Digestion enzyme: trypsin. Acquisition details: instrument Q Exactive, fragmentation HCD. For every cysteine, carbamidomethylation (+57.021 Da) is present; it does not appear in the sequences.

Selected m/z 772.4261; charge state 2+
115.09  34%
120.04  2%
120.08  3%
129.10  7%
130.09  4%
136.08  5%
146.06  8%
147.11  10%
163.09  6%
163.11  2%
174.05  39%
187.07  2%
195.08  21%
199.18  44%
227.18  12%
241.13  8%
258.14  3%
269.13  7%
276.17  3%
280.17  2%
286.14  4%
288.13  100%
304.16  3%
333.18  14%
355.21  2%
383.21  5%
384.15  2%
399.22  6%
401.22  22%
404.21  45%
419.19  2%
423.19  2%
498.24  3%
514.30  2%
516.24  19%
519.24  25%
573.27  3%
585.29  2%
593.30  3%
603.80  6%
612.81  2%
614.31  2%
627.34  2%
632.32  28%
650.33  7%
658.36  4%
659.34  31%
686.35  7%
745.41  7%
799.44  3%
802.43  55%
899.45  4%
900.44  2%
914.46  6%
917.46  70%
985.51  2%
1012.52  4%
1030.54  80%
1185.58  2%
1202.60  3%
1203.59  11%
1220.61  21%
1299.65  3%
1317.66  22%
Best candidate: LLPW[+3.9949]LDGLLDAGEK
Reliability: 75%
Other possibilities: LLPW[+3.9949]IDGLLDAGEK (15%)
Mass alone cannot separate the I and L versions.
Precursor neutral mass: 1542.838 Da
Peak assignments for the first candidate: y1-H2O at 129.10, y1-NH3 at 130.09, y1 at 147.11, int(DA) at 187.07, a2 at 199.18, b2 at 227.18, y2-H2O at 258.14, int(W[+3.9949]L-CO) at 276.17, int(LDG) at 286.14, int(PW[+3.9949]) at 288.13, int(W[+3.9949]L) at 304.16, y3 at 333.18, int(LDGL) at 399.22, int(LPW[+3.9949]) at 401.22, y4 at 404.21, int(W[+3.9949]LD) at 419.19, b4 at 514.30, int(PW[+3.9949]LD) at 516.24, y5 at 519.24, int(PW[+3.9949]LDG) at 573.27, y6-H2O at 614.31, y6 at 632.32, y12-H2O^2+ at 650.33, y12^2+ at 659.34, int(PW[+3.9949]LDGL) at 686.35, y7 at 745.41, b7 at 799.44, y8 at 802.43, y9-H2O at 899.45, y9 at 917.46, y10-H2O at 1012.52, y10 at 1030.54, y11-H2O at 1202.60, y11-NH3 at 1203.59, y11 at 1220.61, y12-H2O at 1299.65, y12 at 1317.66